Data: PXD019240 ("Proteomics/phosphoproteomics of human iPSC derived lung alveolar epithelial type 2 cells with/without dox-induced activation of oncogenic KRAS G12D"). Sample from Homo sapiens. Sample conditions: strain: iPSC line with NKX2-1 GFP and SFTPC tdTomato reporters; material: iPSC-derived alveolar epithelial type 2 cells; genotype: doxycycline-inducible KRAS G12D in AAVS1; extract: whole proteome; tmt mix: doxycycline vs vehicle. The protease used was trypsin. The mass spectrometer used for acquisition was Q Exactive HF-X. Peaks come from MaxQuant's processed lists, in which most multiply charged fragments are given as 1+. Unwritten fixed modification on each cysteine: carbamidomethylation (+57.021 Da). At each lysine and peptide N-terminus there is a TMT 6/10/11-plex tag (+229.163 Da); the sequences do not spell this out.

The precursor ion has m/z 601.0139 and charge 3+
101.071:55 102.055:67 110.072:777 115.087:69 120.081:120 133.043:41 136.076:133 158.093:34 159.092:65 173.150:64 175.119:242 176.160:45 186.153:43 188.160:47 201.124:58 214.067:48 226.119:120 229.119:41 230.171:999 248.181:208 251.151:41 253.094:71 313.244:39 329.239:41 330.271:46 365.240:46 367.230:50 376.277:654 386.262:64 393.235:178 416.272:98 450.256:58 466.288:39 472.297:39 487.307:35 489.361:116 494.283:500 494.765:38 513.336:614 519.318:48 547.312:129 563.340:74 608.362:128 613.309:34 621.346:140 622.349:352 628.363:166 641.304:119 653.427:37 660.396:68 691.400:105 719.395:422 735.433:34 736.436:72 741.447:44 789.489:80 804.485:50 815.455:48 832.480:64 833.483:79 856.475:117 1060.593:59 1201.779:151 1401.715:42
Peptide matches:
1. YTPQLIDLDHK, confident, 99%
Calculated monoisotopic mass: 1800.0187 Da | Explained intensity: 62% | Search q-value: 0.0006 | Source protein: Intraflagellar transport protein 46 homolog (IFT46, Q9NQC8) | Organism: Homo sapiens | Measured neutral mass: 1800.020 Da | Order not fixed by the main ion series: P3-Q4
Peak labels: cleaved tag at 230.17, imm. H at 110.07, y1+ at 376.28, y2+ at 513.34, b2+ at 494.28, b4+ at 719.40, b1+ at 393.24, y3+ at 628.36, imm. Y at 136.08, int(PQ) at 226.12, y5+ at 856.48, a4+ at 691.40, a3+ at 563.34, int(DH) at 253.09, b5+ at 832.48, b7+ at 1060.59, int(ID-CO) at 201.12, imm. Q at 101.07, a5+ at 804.49, b5-NH3+ at 815.46, a1+ at 365.24, y4+ at 741.45, int(ID) at 229.12, a2+ at 466.29